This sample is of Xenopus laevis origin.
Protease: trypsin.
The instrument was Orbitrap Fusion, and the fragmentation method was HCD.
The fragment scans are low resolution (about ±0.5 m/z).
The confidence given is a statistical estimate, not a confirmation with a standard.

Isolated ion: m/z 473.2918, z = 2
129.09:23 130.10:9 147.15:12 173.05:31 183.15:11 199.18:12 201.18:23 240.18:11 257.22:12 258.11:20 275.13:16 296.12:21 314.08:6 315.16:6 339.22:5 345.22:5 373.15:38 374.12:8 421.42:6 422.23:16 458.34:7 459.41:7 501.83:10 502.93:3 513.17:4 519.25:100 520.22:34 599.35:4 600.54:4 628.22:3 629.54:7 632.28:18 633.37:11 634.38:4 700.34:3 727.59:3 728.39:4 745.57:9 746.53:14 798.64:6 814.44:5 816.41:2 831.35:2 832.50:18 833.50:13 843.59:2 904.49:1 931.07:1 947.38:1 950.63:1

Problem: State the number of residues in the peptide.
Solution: The peptide has 8 residues.

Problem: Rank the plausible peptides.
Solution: LSLLPFQK - 0.99

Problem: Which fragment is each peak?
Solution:
129.09: y1-H2O
147.15: y1
173.05: a2
183.15: b2-H2O
201.18: b2
257.22: y2-H2O
258.11: y2-NH3
275.13: y2
296.12: b3-H2O
314.08: b3
373.15: y6(2+)
422.23: y3
519.25: y4
520.22: y4 iso1
632.28: y5
728.39: y6-NH3
745.57: y6
814.44: y7-H2O
832.50: y7

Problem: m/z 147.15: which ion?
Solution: The ion y1 gives the peak at m/z 147.15; it corresponds to the last residue (K), charge 1+.